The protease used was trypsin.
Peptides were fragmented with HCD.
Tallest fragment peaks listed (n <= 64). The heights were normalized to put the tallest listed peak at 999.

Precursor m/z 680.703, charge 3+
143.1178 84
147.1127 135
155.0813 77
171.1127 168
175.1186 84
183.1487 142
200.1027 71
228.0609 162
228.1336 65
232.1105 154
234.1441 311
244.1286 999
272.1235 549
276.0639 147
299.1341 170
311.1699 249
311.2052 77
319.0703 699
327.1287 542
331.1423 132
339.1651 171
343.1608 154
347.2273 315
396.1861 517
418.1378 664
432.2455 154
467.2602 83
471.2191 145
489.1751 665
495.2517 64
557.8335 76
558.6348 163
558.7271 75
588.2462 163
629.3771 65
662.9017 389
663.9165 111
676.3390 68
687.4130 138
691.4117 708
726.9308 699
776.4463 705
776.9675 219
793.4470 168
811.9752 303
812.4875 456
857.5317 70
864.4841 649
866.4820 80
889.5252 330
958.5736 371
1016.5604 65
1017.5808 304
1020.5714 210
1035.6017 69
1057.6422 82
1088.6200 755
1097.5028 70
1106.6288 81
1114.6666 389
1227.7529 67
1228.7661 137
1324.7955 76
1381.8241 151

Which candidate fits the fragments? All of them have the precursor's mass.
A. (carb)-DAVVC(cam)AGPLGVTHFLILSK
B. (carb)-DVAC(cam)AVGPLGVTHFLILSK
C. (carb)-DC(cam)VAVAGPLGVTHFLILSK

C, that is, (carb)-DC(cam)VAVAGPLGVTHFLILSK.

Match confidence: 0.99
Assignments: {"y1": 147.1127, "int. VAG": 228.1336, "y2": 234.1441, "b2": 319.0703, "int. C(cam)VA": 331.1423, "y3": 347.2273, "b3": 418.1378, "b4": 489.1751, "y10²⁺": 557.8335, "b5": 588.2462, "y12²⁺": 662.9017, "y13²⁺": 691.4117, "y14²⁺": 726.9308, "y8": 958.5736, "y9": 1057.6422, "y10": 1114.6666, "y11": 1227.7529, "y12": 1324.7955, "y13": 1381.8241}